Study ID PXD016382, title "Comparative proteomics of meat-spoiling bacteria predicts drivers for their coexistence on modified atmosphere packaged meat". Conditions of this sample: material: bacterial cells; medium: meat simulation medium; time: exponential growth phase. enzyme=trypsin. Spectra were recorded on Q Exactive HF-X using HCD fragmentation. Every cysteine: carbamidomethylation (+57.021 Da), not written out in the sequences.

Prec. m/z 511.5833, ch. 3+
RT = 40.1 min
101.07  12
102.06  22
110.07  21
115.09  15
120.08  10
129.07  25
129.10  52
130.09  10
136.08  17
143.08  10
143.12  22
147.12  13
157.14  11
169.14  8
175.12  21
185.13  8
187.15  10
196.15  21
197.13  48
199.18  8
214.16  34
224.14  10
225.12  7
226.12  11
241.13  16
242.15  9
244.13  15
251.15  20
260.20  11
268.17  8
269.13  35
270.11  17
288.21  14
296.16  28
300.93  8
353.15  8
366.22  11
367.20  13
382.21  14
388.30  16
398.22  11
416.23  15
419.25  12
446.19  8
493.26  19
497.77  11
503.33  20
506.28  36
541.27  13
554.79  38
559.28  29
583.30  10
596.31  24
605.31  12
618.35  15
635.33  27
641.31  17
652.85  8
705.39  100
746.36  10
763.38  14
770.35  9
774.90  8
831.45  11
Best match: LHFNEEQESMIR [very strong, 99%]
Modified residues: none
Calculated monoisotopic mass: 1531.7089 Da
Precursor mass error: +12.5 ppm
Matched intensity: 22%
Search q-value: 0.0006
Measured neutral mass: 1531.728 Da
Order not fixed by the main ion series: L1-H2, N4-E5
Fragment matches:
175.12 y_1 +R
288.21 y_2 +I
419.25 y_3 +M
506.28 y_4 +S
635.33 y_5 +E
763.38 y_6 +Q
251.15 b_2 +LH
398.22 b_3 +F
641.31 b_5 +NE
770.35 b_6 +E
746.36 y_6-NH3
101.07 immonium Q
102.06 immonium E
110.07 immonium H
120.08 immonium F